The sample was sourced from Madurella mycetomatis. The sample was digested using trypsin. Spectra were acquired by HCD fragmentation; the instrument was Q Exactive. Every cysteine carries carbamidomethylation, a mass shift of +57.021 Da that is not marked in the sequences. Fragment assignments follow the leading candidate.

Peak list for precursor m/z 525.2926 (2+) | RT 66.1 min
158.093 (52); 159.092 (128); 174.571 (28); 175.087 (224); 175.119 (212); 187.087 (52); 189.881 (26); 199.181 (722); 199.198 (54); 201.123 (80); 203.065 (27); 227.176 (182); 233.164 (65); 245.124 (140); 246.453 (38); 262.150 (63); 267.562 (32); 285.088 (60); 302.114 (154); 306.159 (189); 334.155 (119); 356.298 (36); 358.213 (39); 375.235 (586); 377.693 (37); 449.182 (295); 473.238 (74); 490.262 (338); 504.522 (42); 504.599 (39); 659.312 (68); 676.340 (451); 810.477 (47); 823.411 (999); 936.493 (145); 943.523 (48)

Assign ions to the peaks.
175.12 -> y1 +R, 262.15 -> y2 +S, 375.24 -> y3 +I, 490.26 -> y4 +D, 676.34 -> y5 +W, 823.41 -> y6 +F, 936.49 -> y7 +I, 227.18 -> b2 +II, 158.09 -> y1-NH3, 245.12 -> y2-NH3, 358.21 -> y3-NH3, 473.24 -> y4-NH3, 659.31 -> y5-NH3, 199.18 -> a2, 201.12 -> int. IS, 302.11 -> int. WD, 306.16 -> int. FW-CO, 334.16 -> int. FW, 449.18 -> int. FWD, 159.09 -> imm. W

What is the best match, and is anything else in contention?
IIFWDISR
How sure: high, 99%

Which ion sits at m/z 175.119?
At m/z 175.119: y1, corresponding to the last residue (R), charge 1+.

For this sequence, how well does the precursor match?
The calculated m/z equals 525.2926; accordingly, the error equals +0.1 ppm.